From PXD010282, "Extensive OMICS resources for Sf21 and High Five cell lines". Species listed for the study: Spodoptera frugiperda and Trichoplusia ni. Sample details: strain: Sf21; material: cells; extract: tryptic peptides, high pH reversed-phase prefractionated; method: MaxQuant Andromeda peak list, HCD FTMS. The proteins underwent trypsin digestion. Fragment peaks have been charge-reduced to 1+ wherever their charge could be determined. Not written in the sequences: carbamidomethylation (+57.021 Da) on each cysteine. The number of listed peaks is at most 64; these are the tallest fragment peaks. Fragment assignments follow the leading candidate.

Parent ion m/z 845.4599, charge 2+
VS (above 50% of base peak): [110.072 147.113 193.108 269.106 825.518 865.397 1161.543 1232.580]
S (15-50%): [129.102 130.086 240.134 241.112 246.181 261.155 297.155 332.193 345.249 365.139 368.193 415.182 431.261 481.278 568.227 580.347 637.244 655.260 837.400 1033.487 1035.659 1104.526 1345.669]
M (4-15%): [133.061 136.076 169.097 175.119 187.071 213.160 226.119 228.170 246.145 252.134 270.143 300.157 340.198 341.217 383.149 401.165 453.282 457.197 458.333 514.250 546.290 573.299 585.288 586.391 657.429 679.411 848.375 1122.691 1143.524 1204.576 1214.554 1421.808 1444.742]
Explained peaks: 147.113 is y1 +K, 246.181 is y2 +V, 345.249 is y3 +V, 458.333 is y4 +I, 586.391 is y6 +GA, 657.429 is y7 +A, 825.518 is y9 +PA, 1035.659 is y11 +PI, 1122.691 is y12 +S, 1421.808 is y15 +NGQ, 269.106 is b2 +HM, 383.149 is b3 +N, 568.227 is b5 +GQ, 655.260 is b6 +S, 865.397 is b8 +PI, 1033.487 is b10 +PA, 1104.526 is b11 +A, 1161.543 is b12 +G, 1232.580 is b13 +A, 1345.669 is b14 +I, 1444.742 is b15 +V, 129.102 is y1-H2O, 130.086 is y1-NH3, 228.170 is y2-H2O, 365.139 is b3-H2O, 637.244 is b6-H2O, 848.375 is b8-NH3, 241.112 is a2, 837.400 is a8, 169.097 is int(PA), 213.160 is int(IV), 240.134 is int(PAA), 297.155 is int(PAAG), 341.217 is int(GAIV), 368.193 is int(PAAGA), 481.278 is int(PAAGAI), 110.072 is Imm-H
Peptide call: HMNGQSPIPAAGAIVVK
Match probability: 99%
Monoisotopic mass: 1688.9032 Da; Precursor mass error: +1.2 ppm; Intensity explained: 74%; Bonds covered: 12 of 16; Residues whose order the peaks leave open: H1-M2, G4-Q5, P7-I8, P9-A10